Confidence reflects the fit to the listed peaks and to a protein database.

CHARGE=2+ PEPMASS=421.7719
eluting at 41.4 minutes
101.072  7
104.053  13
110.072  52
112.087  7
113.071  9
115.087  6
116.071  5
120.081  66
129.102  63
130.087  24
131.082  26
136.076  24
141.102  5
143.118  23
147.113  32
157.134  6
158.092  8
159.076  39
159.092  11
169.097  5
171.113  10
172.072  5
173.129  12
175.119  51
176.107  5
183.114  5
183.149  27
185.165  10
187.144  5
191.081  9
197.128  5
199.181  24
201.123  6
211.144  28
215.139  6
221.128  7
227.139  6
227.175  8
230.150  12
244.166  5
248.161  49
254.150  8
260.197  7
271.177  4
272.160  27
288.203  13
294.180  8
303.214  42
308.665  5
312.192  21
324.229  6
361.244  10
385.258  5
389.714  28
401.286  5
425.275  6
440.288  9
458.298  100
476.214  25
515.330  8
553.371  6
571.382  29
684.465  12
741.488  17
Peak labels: y1 +K 147.113, y2 +T 248.161, y3 +L 361.244, y4 +P 458.298, y5 +L 571.382, y6 +L 684.465, y7 +G 741.488, b2 +TG 159.076, b3 +L 272.160, y1-H2O 129.102, y1-NH3 130.087, y2-H2O 230.150, y4-H2O 440.288, y5-H2O 553.371, b3-H2O 254.150, a2 131.082, a3 244.166, internal PLT-H2O 294.180, internal PLT 312.192, internal LLP 324.229, internal LPLT 425.275
Proposed sequence: TGLLPLTK (confident)
Modifications: none
Share of listed intensity explained: 45%
Bond coverage: 7 of 7
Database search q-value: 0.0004
From protein: Protein hu-li tai shao (hts, Q02645)
Taxon: Drosophila melanogaster
Order not shown by the fragments: none

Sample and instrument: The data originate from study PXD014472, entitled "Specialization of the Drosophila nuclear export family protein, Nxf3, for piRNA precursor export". The biological source of the sample is Drosophila melanogaster. Sample conditions: strain: w1118; material: ovary; genotype: wild type (control); time: 3-5 days old; treatment: Nxf3 immunoprecipitation; extract: anti-Nxf3 immunoprecipitate, on-bead trypsin digest. Digested with trypsin. The instrument in this experiment was Q Exactive HF; ions were fragmented by HCD.